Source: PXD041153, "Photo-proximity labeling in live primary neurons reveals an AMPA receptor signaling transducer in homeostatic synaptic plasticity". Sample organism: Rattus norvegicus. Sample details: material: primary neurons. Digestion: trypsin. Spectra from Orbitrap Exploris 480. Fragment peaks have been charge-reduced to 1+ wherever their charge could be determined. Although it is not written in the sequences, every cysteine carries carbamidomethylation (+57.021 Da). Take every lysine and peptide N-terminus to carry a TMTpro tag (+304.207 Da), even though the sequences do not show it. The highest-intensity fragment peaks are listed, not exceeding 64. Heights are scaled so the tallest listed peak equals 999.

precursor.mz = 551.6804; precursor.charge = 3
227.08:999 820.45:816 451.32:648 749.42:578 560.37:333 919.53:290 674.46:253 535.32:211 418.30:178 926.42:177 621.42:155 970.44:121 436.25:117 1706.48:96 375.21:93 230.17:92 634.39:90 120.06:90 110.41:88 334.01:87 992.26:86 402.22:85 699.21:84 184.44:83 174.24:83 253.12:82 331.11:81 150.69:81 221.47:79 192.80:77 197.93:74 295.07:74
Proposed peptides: {"MVVDAVLAVK": 0.99}
Mods: only the fixed ones | Precursor mass error: +0.1 ppm | Share of listed intensity explained: 45% | Protein match: T-complex protein 1 subunit alpha (Tcp1, P28480) | Residues: 171-180 | Species: Rattus norvegicus | Neutral mass: 1652.019 Da | Termini: one end was not made by the enzyme | Order not shown by the fragments: A8-V9
Peak labels:
820.45	b5
451.32	y1
749.42	b4
919.53	b6
535.32	b2
621.42	y3
436.25	b1
634.39	b3